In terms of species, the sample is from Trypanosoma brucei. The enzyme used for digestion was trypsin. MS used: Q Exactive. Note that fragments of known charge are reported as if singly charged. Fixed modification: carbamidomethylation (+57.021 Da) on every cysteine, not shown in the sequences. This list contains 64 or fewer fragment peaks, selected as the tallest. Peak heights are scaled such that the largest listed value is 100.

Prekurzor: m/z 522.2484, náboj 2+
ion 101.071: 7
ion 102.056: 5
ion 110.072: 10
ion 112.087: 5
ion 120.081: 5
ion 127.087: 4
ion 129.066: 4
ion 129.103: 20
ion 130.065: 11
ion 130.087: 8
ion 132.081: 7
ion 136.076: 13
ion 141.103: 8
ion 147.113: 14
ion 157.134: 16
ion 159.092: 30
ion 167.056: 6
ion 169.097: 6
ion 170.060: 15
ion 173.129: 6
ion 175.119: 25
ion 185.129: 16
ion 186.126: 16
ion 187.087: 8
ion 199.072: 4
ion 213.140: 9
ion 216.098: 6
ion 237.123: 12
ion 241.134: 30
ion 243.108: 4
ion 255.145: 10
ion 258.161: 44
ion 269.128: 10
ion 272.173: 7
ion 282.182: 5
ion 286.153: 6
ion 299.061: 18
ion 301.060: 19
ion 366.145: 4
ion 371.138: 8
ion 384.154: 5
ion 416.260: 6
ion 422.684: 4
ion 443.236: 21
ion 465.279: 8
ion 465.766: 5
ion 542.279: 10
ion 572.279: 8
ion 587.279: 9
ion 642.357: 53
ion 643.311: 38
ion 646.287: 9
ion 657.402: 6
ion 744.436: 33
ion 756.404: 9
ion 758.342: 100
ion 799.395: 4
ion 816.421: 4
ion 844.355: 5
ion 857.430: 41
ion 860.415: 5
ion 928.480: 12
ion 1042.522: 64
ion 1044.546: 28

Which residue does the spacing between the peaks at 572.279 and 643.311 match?
The gap equals 71.032 and corresponds to alanine (A), which has a residue mass of 71.037.

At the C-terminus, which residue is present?
Arginine, R.

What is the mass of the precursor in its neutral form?
1042.482 Da, from (m/z − 1.00728) × 2.

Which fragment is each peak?
| m/z | ion |
|---|---|
| 175.12 | y1 +R |
| 272.17 | y2 +P |
| 443.24 | y4 +GN |
| 572.28 | y5 +E |
| 643.31 | y6 +A |
| 758.34 | y7 +D |
| 286.15 | b2 +WV |
| 255.15 | y2-NH3 |
| 258.16 | a2 |
| 102.06 | imm. E |
| 112.09 | imm. R-NH3 |
| 159.09 | imm. W |

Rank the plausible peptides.
WVDAEGNPR, near certain